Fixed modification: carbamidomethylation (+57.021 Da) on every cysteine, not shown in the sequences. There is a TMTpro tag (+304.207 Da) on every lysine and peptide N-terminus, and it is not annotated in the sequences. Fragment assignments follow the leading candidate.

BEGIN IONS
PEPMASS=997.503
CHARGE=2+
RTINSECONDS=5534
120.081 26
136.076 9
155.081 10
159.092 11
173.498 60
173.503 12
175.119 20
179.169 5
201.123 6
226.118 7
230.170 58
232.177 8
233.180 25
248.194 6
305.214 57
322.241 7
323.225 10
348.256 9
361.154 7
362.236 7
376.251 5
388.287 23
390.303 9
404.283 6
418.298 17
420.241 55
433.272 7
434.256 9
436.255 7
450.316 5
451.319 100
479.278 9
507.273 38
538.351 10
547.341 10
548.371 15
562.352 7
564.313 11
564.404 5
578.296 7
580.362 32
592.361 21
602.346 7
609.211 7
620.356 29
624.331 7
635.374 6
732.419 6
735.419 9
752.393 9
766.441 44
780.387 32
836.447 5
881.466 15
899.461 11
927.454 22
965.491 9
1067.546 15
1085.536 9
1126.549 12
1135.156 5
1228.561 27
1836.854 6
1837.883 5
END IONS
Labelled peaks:
y1 +K	451.319
y2 +E	580.362
y3 +W	766.441
y4 +D	881.466
y5 +W	1067.546
b1 +D	420.241
b2 +S	507.273
b3 +I	620.356
b4 +C	780.387
b5 +F	927.454
b7 +WD	1228.561
y2-H2O	562.352
b3-H2O	602.346
a2	479.278
a3	592.361
a4	752.393
a5	899.461
int(SI)	201.123
int(SIC)	361.154
int(CFWD)	609.211
immonium F	120.081
immonium W	159.092
whole tag	305.214
Proposed sequence: DSICFWDWEK 99%
Modified residues: only the fixed ones
Formula: C80[13C]14H134N16[15N]4O25S
Matched intensity: 55%
Bond coverage: 9 of 9
Source protein: Regulatory associated protein of MTOR, complex 1 (Rptor, D3ZDU2)
Protein's organism: Rattus norvegicus
Order not fixed by the main ion series: none

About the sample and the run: The sample is from Rattus norvegicus. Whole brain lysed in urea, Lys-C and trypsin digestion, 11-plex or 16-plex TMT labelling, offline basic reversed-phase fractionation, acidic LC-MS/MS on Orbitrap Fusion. Sample details: material: whole brain. Cleaved with trypsin. Note that the data were acquired on Orbitrap Fusion with HCD fragmentation.